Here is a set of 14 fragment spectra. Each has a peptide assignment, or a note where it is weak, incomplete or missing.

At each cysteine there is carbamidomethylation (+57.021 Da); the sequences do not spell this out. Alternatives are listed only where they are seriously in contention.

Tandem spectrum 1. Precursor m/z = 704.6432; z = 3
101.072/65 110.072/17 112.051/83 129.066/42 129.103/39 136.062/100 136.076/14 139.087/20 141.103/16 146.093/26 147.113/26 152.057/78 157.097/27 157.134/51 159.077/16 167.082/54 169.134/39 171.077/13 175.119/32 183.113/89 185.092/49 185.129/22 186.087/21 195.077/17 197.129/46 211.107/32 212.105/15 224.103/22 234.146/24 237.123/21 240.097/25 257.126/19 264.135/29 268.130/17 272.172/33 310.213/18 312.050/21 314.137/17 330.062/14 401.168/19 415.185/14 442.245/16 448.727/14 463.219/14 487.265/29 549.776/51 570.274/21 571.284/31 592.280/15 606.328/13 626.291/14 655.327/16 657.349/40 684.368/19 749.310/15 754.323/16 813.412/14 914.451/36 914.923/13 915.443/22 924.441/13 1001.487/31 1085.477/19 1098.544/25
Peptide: AGQPVIVS[Phospho]PPAS[Phospho]VNGDDNSK
ID confidence: probable, 90%
Close rivals: none
Monoisotopic mass: 2110.8973 Da; Error: +4.9 ppm; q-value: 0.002
Explained peaks: 101.072: a2+, 129.066: b2+, 129.103: y1-H2O+, 147.113: y1+, 240.097: b3-NH3+, 234.146: y2+, 1085.477: y11-H3PO4+, 257.126: b3+, 749.310: y7+, 463.219: y4+

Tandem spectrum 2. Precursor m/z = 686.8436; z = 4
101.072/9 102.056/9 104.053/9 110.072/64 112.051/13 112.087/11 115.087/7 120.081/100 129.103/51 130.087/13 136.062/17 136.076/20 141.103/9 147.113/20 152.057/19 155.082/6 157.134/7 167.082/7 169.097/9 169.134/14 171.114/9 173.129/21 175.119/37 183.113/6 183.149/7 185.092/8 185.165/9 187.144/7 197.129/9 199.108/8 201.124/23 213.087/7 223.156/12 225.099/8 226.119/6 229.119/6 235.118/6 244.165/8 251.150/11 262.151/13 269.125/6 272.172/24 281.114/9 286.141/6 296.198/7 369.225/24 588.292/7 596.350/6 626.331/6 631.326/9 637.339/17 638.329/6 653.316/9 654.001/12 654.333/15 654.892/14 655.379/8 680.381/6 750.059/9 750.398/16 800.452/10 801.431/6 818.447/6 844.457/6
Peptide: LSLAGAIHS[Phospho]PDNQSTVVYSPRTPPR at M+1
ID confidence: likely, 80%
Close rivals: none
Explained peaks: 110.072: Imm-H, 175.119: y1+, 369.225: y3+, 272.172: y2+, 201.124: b2+, 173.129: a2+, 136.076: Imm-Y, 112.087: Imm-R-NH3, 101.072: Imm-Q, 296.198: b3-H2O+, 680.381: y12++, 801.431: y14++, 183.113: b2-H2O+

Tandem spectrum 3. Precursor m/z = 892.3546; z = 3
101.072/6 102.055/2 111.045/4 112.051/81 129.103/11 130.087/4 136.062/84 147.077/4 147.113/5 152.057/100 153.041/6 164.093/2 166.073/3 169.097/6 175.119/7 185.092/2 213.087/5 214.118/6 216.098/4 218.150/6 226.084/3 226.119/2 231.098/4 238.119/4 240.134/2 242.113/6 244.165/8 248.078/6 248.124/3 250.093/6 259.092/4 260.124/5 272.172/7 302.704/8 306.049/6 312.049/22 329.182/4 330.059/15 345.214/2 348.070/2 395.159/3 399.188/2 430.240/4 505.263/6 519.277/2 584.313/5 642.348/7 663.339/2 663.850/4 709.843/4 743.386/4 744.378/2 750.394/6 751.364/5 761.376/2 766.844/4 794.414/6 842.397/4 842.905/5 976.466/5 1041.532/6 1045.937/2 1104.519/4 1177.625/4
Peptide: VNEDDDDDSTGS[Phospho]LQGASQQQSAEAK
ID confidence: possible, 60%
Close rivals: VNEDDDDDS[Phospho]TGSLQGASQQQSAEAK - unlikely, 20%; VNEDDDDDST[Phospho]GSLQGASQQQSAEAK - unlikely, 10%
The fragments leave the site open.
Explained peaks (top candidate): 129.103: y1-H2O+, 218.150: y2+, 214.118: b2+, 505.263: y5+, 101.072: Imm-Q, 976.466: y9+, 147.113: y1+, 1104.519: y11+, 329.182: y3-H2O+, 130.087: y1-NH3+, 102.055: Imm-E, 761.376: y7+

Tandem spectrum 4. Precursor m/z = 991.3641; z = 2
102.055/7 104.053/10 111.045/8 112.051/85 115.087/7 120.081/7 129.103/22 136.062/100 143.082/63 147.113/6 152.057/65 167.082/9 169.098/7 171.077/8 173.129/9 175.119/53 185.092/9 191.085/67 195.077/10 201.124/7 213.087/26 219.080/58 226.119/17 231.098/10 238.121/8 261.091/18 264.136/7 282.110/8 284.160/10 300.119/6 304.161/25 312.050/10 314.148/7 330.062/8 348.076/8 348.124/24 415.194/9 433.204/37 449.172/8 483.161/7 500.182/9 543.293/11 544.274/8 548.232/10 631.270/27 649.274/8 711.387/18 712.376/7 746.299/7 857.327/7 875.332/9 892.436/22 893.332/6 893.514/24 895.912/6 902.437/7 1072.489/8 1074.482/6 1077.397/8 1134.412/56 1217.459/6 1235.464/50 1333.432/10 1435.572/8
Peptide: SMETSLTGSDEDT[Phospho]DEER
ID confidence: probable, 90%
Close rivals: SMETSLTGS[Phospho]DEDTDEER - unlikely, 10%
The fragments leave the site open.
Monoisotopic mass: 1980.7143 Da; Error: -0.4 ppm
Explained peaks (top candidate): 191.085: a2+, 219.080: b2+, 1134.412: y10-H3PO4+, 175.119: y1+, 1235.464: b12-H2O+, 433.204: y3+, 631.270: b6-H2O+, 213.087: int. ET-H2O, 304.161: y2+, 348.124: b3+, 261.091: int. ME, 104.053: Imm-M, 231.098: int. ET, 1333.432: y11+, 548.232: y4+, 173.129: int. SL-CO, 875.332: y7-H3PO4+, 415.194: y3-H2O+, 1077.397: y9-H3PO4+, 1435.572: y13-H3PO4+, 449.172: b4+, 102.055: Imm-E, 201.124: int. SL, 746.299: y6-H3PO4+

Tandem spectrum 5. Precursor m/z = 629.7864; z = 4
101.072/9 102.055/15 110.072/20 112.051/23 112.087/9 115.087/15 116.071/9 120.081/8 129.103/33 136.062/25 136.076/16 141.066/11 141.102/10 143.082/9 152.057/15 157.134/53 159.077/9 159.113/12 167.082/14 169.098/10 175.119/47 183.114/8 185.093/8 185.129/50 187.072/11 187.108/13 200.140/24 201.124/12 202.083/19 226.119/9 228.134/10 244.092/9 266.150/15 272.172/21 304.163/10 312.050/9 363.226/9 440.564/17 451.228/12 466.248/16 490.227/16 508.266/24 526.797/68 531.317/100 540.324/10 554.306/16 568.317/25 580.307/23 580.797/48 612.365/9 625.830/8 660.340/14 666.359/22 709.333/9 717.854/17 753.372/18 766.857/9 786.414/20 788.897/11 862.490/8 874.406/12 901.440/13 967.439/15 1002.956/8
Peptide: VSNLAGESEYRPMT[Phospho]PAKDGEER
ID confidence: possible, 60%
Close rivals: VSNLAGES[Phospho]EYRPMTPAKDGEER - unlikely, 30%
The fragments leave the site open.
Explained peaks (top candidate): 175.119: y1+, 136.076: Imm-Y, 490.227: y4+, 967.439: y17-H3PO4++, 102.055: Imm-E, 187.108: b2+, 901.440: y8+, 159.113: a2+, 874.406: y15-H3PO4++, 451.228: y8++, 304.163: y2+, 169.098: b2-H2O+, 709.333: b13-NH3++, 112.087: Imm-R-NH3, 1002.956: y18-H3PO4++

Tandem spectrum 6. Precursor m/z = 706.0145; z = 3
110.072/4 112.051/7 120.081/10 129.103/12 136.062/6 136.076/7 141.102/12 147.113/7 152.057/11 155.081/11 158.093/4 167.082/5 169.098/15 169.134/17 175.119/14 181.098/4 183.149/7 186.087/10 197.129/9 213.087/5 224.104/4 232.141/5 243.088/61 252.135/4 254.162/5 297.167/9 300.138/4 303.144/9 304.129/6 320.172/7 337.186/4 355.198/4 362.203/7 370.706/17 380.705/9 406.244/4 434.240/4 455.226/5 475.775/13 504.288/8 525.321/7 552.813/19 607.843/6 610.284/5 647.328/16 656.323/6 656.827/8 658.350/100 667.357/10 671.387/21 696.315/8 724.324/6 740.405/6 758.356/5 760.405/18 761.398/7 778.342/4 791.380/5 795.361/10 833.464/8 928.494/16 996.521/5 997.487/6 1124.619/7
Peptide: AAT[Phospho]DPTANAVPVPAPAMVTGGK
ID confidence: possible, 55%
Close rivals: AATDPT[Phospho]ANAVPVPAPAMVTGGK - unlikely, 35%
The fragments leave the site open.
Explained peaks (top candidate): 760.405: y8+, 928.494: y10+, 129.103: y1-H2O+, 795.361: b9-H3PO4+, 380.705: y8++, 1124.619: y12+, 362.203: y4+, 147.113: y1+, 740.405: y16++, 724.324: b8-H3PO4+, 610.284: b7-H3PO4+

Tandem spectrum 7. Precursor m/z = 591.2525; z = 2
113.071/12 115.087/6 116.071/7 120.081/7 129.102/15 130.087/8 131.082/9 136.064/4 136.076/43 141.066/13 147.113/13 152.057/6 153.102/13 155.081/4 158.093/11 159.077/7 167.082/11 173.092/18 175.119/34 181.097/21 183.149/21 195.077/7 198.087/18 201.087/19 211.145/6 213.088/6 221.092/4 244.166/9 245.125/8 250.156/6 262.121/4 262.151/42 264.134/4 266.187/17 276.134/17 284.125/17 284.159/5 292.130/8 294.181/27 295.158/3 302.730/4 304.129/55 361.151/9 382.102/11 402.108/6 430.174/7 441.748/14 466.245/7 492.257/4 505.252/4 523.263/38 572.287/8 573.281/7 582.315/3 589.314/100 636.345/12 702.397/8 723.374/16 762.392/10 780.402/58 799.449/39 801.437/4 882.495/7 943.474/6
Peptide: S[Phospho]AYGSIGGFSR
ID confidence: confident, 99%
Close rivals: none
Monoisotopic mass: 1180.4914 Da; Error: -0.8 ppm; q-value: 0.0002
Explained peaks: 780.402: y8+, 304.129: b3-H3PO4+, 136.076: Imm-Y, 262.151: y2+, 523.263: y5+, 175.119: y1+, 723.374: y7+, 141.066: b2-H3PO4+, 636.345: y6+, 158.093: y1-NH3+, 762.392: y8-H2O+, 361.151: b4-H3PO4+, 245.125: y2-NH3+, 292.130: int. AYG, 120.081: Imm-F, 466.245: y4+, 402.108: b3+, 943.474: y9+, 505.252: y5-H2O+, 221.092: int. YG, 262.121: int. GGF

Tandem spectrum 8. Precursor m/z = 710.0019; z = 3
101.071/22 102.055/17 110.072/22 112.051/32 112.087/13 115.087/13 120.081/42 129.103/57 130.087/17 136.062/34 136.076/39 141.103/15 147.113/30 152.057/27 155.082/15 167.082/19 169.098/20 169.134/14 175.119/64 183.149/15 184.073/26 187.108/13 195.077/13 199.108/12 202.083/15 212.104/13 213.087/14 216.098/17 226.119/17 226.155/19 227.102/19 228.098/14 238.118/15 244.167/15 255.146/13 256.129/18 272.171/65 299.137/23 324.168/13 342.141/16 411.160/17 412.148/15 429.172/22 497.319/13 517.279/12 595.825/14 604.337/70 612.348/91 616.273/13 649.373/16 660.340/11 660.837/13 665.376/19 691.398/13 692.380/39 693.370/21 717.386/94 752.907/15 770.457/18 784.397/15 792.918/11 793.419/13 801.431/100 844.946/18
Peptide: S[Phospho]GTNSPAPEPQANGSRPKPR
ID confidence: possible, 40%
Close rivals: SGT[Phospho]NSPAPEPQANGSRPKPR - possible, 40%; SGTNS[Phospho]PAPEPQANGSRPKPR - unlikely, 5%
The fragments leave the site open.
Explained peaks (top candidate): 801.431: y15++, 717.386: y13++, 604.337: y11++, 272.171: y2+, 175.119: y1+, 299.137: int. NSP, 429.172: b5-H3PO4+, 101.071: Imm-Q, 844.946: y16++, 256.129: int. SPA, 102.055: Imm-E, 342.141: b4-H3PO4+, 752.907: y14++, 238.118: int. SPA-H2O, 228.098: b3-H3PO4+, 595.825: y11-NH3++, 660.837: y12-NH3++ iso1, 497.319: y4+, 112.087: Imm-R-NH3, 793.419: y15-NH3++ iso1, 255.146: y2-NH3+, 792.918: y15-NH3++, 660.340: y12-NH3++

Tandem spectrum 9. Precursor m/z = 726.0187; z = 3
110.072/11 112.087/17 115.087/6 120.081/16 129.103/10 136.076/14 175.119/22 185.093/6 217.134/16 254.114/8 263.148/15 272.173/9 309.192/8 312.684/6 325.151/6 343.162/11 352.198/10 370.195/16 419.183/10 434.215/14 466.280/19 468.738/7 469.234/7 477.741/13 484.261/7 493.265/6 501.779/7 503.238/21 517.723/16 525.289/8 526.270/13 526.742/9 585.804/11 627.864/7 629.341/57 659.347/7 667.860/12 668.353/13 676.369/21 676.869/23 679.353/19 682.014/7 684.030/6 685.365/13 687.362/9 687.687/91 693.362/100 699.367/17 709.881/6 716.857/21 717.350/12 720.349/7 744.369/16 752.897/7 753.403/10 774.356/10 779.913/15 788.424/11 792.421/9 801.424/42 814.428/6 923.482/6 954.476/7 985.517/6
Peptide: GGYRS[Phospho]PPRRPIDDYPPPR
ID confidence: probable, 90%
Close rivals: none
Monoisotopic mass: 2175.0375 Da; Error: -1.5 ppm; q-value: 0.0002
Explained peaks: 693.362: parent-H3PO4+++, 629.341: y5+, 175.119: y1+, 503.238: b5-H3PO4+, 466.280: y4+, 112.087: Imm-R-NH3, 744.369: y6+, 779.913: y13-NH3++, 434.215: b4+, 136.076: Imm-Y, 526.270: y9-H2O++, 477.741: y8-H2O++, 667.860: b12-H3PO4++, 788.424: y13++, 352.198: y3-NH3+, 774.356: b13++, 272.173: y2+, 954.476: y8-H2O+, 720.349: parent-NH3+++

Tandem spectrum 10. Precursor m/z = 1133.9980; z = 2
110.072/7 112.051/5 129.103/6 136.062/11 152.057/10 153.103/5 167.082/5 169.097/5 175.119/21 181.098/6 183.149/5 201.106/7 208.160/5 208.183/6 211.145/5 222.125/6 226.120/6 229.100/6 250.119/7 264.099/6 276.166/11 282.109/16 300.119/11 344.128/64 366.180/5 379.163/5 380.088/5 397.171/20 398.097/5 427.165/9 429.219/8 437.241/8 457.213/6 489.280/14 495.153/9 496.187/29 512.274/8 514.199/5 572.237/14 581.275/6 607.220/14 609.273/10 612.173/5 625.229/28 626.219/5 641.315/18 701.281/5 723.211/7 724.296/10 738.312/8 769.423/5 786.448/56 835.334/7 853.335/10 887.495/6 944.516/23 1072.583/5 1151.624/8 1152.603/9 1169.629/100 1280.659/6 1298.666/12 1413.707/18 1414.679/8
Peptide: [Acetyl]-SST[Phospho]PMDIDEPGAGTPSLNVTR
ID confidence: likely, 70%
Close rivals: [Acetyl]-SS[Phospho]TPMDIDEPGAGTPSLNVTR - unlikely, 15%; [Acetyl]-S[Phospho]STPMDIDEPGAGTPSLNVTR - unlikely, 10%
The fragments leave the site open.
Explained peaks (top candidate): 1169.629: y12+, 344.128: int. PMD, 786.448: y7+, 944.516: y9+, 175.119: y1+, 397.171: b4-H3PO4+, 1413.707: y14+, 572.237: int. PMDID, 489.280: y4+, 1298.666: y13+, 276.166: y2+, 300.119: b3-H3PO4+, 495.153: b4+, 1152.603: y12-NH3+, 1151.624: y12-H2O+, 201.106: int. PM-CO, 723.211: b6-H2O+, 457.213: int. PMDI, 1280.659: y13-H2O+, 887.495: y8+, 226.120: int. PGA, 229.100: int. PM, 380.088: b3-H2O+, 1072.583: y11+, 398.097: b3+, 701.281: int. PMDIDE, 769.423: y7-NH3+

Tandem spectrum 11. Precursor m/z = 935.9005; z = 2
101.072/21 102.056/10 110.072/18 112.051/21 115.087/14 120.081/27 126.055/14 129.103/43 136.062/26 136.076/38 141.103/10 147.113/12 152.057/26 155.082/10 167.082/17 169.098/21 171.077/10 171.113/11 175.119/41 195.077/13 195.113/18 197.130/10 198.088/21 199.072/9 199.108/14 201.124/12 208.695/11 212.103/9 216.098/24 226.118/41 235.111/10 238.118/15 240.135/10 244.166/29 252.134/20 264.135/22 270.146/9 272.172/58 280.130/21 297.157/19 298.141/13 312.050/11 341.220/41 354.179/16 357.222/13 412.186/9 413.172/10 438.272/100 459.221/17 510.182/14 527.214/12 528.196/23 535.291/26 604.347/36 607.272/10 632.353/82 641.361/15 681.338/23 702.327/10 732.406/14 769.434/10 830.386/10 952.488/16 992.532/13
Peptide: QSVDDFEGYGAPS[Phospho]PPPK
ID confidence: confident, 99%
Close rivals: none
Monoisotopic mass: 1869.7822 Da; Error: +2.3 ppm; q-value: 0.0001
Explained peaks: 438.272: y4+, 129.103: y1-H2O+, 226.118: int. GAP, 341.220: y3+, 136.076: Imm-Y, 604.347: y6-H3PO4+, 244.166: y2+, 120.081: Imm-F, 216.098: b2+, 528.196: b5-NH3+, 101.072: a1+, 198.088: b2-H2O+, 297.157: b3-H2O+, 952.488: y10-H3PO4+, 732.406: y8-H3PO4+, 298.141: b3-NH3+, 527.214: b5-H2O+, 147.113: y1+, 102.056: Imm-E, 830.386: y8+, 702.327: y6+, 413.172: b4-NH3+, 412.186: b4-H2O+, 199.072: b2-NH3+

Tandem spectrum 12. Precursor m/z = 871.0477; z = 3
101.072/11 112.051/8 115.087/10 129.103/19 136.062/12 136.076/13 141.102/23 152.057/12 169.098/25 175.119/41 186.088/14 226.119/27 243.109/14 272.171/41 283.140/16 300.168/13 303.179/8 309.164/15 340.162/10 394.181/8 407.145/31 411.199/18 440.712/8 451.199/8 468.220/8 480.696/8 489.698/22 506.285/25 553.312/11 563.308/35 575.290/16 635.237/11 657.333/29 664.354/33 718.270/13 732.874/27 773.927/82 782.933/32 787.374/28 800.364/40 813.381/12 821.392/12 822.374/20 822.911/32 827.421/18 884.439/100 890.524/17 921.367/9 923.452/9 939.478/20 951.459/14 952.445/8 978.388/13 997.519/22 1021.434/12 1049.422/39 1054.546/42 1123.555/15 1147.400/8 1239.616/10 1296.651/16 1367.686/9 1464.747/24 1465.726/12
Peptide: S[Phospho]RT[Phospho]PMTGQGAPAGGQGIGYTGPPHR
ID confidence: probable, 95%
Close rivals: none
Monoisotopic mass: 2610.1200 Da; Error: +0.5 ppm; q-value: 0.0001
Explained peaks: 884.439: y8+, 1054.546: y10+, 175.119: y1+, 1049.422: b10-H3PO4+, 563.308: y5+, 664.354: y6+, 407.145: b3-H3PO4+, 226.119: int. GAP, 732.874: y15++, 506.285: y4+, 169.098: int. AP, 1464.747: y15+, 141.102: int. AP-CO, 997.519: y9+, 489.698: b9-H3PO4++, 827.421: y7+, 411.199: int. PAGGQ, 283.140: int. PAGG, 1296.651: y13+, 243.109: int. GQG, 186.088: int. GQ, 136.076: Imm-Y, 978.388: b9-H3PO4+, 101.072: Imm-Q, 635.237: b5-H3PO4+, 1239.616: y12+, 1367.686: y14+, 921.367: b8-H3PO4+, 1147.400: b10+, 468.220: int. PAGGQG

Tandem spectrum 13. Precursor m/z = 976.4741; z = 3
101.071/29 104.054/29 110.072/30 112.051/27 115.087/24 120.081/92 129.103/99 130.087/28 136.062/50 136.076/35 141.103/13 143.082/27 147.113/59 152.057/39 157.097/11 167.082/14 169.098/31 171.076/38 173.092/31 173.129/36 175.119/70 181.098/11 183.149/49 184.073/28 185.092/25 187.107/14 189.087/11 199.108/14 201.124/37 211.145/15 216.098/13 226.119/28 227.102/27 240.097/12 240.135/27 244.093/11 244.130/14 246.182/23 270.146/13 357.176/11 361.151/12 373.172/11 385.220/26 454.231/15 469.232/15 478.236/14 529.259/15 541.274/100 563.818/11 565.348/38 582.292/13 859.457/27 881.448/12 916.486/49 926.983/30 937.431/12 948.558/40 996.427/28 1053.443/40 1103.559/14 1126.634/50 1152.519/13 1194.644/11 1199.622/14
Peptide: RLDSS[Phospho]PPYGVTSVSTSSPLGGEQWIVK
ID confidence: likely, 70%
Close rivals: RLDS[Phospho]SPPYGVTSVSTSSPLGGEQWIVK - unlikely, 15%
The fragments leave the site open.
Explained peaks (top candidate): 541.274: b5-H3PO4+, 129.103: y1-H2O+, 147.113: y1+, 1126.634: y10+, 916.486: y8+, 1053.443: b9+, 136.076: Imm-Y, 101.071: Imm-Q, 130.087: y1-NH3+, 996.427: b8+, 859.457: y7+, 385.220: b3+, 246.182: y2+, 454.231: int. PLGGE, 478.236: b9-H3PO4++, 1152.519: b10+, 582.292: int. PLGGEQ, 244.093: int. GGE, 563.818: y10++, 373.172: int. TSSP, 357.176: int. LGGE

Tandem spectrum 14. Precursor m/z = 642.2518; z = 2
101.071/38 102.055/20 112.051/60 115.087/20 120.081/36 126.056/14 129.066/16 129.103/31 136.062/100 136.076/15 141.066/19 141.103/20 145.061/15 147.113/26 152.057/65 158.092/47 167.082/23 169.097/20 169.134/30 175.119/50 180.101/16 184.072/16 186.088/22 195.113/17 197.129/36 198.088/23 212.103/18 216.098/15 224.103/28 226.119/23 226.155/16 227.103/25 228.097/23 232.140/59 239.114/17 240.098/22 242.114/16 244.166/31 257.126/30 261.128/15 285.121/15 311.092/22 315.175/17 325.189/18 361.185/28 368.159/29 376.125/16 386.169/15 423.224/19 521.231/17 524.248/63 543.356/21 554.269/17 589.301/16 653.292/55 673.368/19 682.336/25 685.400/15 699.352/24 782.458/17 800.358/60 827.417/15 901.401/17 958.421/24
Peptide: SGT[Phospho]GTFEYEGR
ID confidence: probable, 95%
Close rivals: none
Monoisotopic mass: 1282.4867 Da; Error: +1.8 ppm; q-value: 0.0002
Explained peaks: 524.248: y4+, 800.358: y6+, 232.140: y2+, 653.292: y5+, 175.119: y1+, 158.092: y1-NH3+, 120.081: Imm-F, 361.185: y3+, 958.421: y8+, 228.097: b3-H3PO4+, 102.055: Imm-E, 901.401: y7+, 521.231: y9-H3PO4++, 386.169: b5-H3PO4+, 285.121: b4-H3PO4+, 145.061: b2+, 136.076: Imm-Y

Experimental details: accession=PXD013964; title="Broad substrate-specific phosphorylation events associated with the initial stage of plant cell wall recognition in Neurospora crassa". Sample: Neurospora crassa. Proteins were subjected to digestion with trypsin. Spectrometer: Q Exactive.